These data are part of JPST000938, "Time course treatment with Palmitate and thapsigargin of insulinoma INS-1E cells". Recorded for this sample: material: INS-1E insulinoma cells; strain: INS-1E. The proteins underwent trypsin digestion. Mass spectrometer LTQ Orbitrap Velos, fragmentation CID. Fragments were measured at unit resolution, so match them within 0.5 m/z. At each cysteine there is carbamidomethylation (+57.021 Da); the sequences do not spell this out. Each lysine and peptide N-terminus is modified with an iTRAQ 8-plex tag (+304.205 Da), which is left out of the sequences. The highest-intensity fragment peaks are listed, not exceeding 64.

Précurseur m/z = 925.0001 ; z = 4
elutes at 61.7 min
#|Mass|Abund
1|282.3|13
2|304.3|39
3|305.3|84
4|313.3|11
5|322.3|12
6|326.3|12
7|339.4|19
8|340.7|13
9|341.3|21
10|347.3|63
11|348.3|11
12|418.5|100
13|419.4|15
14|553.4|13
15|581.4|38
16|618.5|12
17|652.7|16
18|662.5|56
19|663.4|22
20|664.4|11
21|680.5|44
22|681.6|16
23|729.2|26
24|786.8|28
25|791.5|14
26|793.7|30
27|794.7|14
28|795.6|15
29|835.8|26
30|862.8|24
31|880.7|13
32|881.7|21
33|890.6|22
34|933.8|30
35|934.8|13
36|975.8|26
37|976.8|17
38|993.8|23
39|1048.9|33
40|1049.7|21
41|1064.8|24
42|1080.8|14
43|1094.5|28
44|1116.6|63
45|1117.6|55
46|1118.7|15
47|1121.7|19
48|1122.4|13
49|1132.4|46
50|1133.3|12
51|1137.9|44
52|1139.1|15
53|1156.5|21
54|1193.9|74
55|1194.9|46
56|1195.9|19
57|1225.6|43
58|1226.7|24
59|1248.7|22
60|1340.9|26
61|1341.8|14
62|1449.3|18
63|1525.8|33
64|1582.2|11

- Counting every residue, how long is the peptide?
  It has 30 residues.

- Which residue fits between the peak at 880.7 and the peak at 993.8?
  The separation is 113.1, consistent with leucine or isoleucine (L/I) at residue mass 113.1.

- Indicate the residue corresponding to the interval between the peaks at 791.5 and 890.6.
  Gap of 99.1 observed, consistent with residue mass 99.1 for valine (V).

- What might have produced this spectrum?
  IYVISLAEPRLPLQLDDAIRPEVEGEEDGR
Confidence: confident, 99%

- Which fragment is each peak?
  347.3 is y3 +DGR; 791.5 is y7; 890.6 is y8 +V; 1116.6 is y10 +PE; 729.2 is y13++ +AIR; 786.8 is y14++ +D; 418.5 is b1 +I; 581.4 is b2 +Y; 680.5 is b3 +V; 793.7 is b4 +I; 880.7 is b5 +S; 993.8 is b6 +L; 1064.8 is b7 +A; 1193.9 is b8 +E; 975.8 is b6-H2O; 662.5 is y6 or b3-H2O; 835.8 is y22+++ or y15-NH3++; 419.4 is b1 M+1; 681.6 is b3 M+1; 794.7 is b4 M+1; 976.8 is b6-H2O M+1; 1117.6 is y10 M+1; 1194.9 is b8 M+1